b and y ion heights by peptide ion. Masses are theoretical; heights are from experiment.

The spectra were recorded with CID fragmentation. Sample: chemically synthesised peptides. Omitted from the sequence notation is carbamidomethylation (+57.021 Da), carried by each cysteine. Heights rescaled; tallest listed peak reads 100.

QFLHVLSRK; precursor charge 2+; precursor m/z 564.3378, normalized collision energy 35
252.169 2 [y4^2],
263.642 1 [b4^2],
276.134 10 [b2],
303.214 8 [y2],
313.176 3 [b5^2],
369.719 1 [b6^2],
370.232 30 [y6^2],
389.218 27 [b3],
390.246 29 [y3],
413.235 3 [b7^2],
426.774 27 [y7^2],
491.285 100 [b8^2],
500.309 79 [y8^2],
503.330 72 [y4],
526.277 22 [b4],
602.398 55 [y5],
625.346 27 [b5],
738.430 16 [b6],
739.457 67 [y6],
825.462 7 [b7],
852.541 36 [y7],
981.563 15 [b8],
999.610 16 [y8]

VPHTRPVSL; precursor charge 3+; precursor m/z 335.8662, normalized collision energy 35
110.071 1 [H immonium],
132.102 8 [y1],
167.597 1 [b3^2],
197.128 1 [b2],
218.121 1 [b4^2],
219.134 5 [y2],
286.182 2 [y5^2],
296.172 6 [b5^2],
318.202 2 [y3],
334.187 1 [b3],
336.706 1 [y6^2],
344.698 1 [b6^2],
394.232 11 [b7^2],
405.235 1 [y7^2],
415.255 2 [y4],
437.748 100 [b8^2],
453.761 23 [y8^2],
571.356 1 [y5],
591.336 1 [b5],
672.404 1 [y6],
688.389 1 [b6],
809.463 1 [y7]

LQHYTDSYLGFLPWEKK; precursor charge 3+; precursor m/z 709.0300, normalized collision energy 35
242.150 6 [b2],
275.208 5 [y2],
322.164 1 [b5^2],
344.195 3 [y5^2],
379.209 8 [b3],
404.250 1 [y3],
423.193 1 [b7^2],
474.271 5 [y7^2],
502.782 5 [y8^2],
504.725 3 [b8^2],
542.272 5 [b4],
559.324 6 [y9^2],
561.267 4 [b9^2],
589.777 9 [b10^2],
640.856 4 [y10^2],
643.320 5 [b5],
663.312 8 [b11^2],
684.372 15 [y11^2],
687.382 39 [y5],
758.347 5 [b6],
768.380 1 [b13^2],
792.409 15 [y13^2],
800.466 10 [y6],
845.379 4 [b7],
861.420 2 [b14^2],
873.940 34 [y14^2],
925.941 4 [b15^2],
942.470 100 [y15^2],
947.535 7 [y7],
1004.556 18 [y8],
1006.499 5 [y16^2],
1008.442 8 [b8],
1117.641 2 [y9],
1121.526 3 [b9],
1178.548 3 [b10],
1280.704 1 [y10],
1325.616 2 [b11],
1367.736 1 [y11],
1438.700 2 [b12],
1482.763 1 [y12],
1583.810 1 [y13]

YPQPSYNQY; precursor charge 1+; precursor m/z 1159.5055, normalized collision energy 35
389.182 5 [b3],
424.183 3 [y3],
486.235 2 [b4],
573.267 17 [b5],
587.246 2 [y4],
674.278 2 [y5],
736.330 21 [b6],
771.331 100 [y6],
850.373 13 [b7],
899.389 10 [y7],
978.432 22 [b8],
996.442 18 [y8]

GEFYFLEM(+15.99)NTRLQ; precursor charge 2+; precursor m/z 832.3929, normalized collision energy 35
260.160 20 [y2],
334.140 7 [b3],
416.262 24 [y3],
454.219 1 [y7^2],
497.203 5 [b4],
517.309 13 [y4],
584.295 2 [y9^2],
631.352 15 [y5],
644.271 10 [b5],
665.827 13 [y10^2],
702.816 95 [b11^2],
739.361 17 [y11^2],
757.356 18 [b6],
759.358 43 [b12^2],
778.388 29 [y6],
803.882 6 [y12^2],
886.398 13 [b7],
907.430 31 [y7],
1020.514 24 [y8],
1033.434 11 [b8],
1147.476 9 [b9],
1167.583 21 [y9],
1248.524 19 [b10],
1330.646 3 [y10],
1404.625 100 [b11],
1477.714 1 [y11],
1517.709 34 [b12]